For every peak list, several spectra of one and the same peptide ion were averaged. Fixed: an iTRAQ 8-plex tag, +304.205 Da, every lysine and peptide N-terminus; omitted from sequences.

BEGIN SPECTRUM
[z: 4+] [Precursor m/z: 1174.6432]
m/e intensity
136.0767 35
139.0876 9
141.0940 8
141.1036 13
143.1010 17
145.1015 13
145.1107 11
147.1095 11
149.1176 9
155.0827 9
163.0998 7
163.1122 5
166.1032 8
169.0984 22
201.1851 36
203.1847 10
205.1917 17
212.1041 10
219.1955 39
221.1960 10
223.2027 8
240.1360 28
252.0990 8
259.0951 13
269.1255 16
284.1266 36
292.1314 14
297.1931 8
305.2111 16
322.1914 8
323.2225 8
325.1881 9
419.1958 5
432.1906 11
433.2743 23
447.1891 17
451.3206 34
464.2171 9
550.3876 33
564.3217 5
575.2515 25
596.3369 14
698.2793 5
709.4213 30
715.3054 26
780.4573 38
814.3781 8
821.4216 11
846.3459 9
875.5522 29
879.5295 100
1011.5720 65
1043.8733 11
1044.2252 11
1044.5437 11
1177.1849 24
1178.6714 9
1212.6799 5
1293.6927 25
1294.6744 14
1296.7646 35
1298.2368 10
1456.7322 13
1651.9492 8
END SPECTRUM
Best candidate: QYIAVMPGEYQGTVYVPAAPGGITLYGTGEKPIDVK - good
Modifications: only the fixed ones; Molecular formula: C195[13C]21H340N49[15N]3O61S; Calculated monoisotopic mass: 4694.5438 Da; Intensity explained: 51%; Protein: Putative acyl-CoA thioester hydrolase YbhC (ybhC, P46130); Protein's organism: Escherichia coli; Order taken from the database: M6-E9, Q11-V16, P17-A19, P20-K31, P32-D34
Fragment annotation:
b5	879.5295
b4	780.4573
int PGE	284.1266
Y immonium	136.0767
y20++	1296.7646
y1	451.3206
y2	550.3876
b3	709.4213
y5	875.5522
int PAA	240.1360
b9	1293.6927
int PGEYQ	575.2515
y17++	1177.1849
b1	433.2743
int PGEY	447.1891
cleaved tag	305.2111
b2	596.3369
b9 iso1	1294.6744
b10	1456.7322
int PGG	212.1041
int PGGI	325.1881

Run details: The origin of the sample is Escherichia coli. Fragmentation = HCD.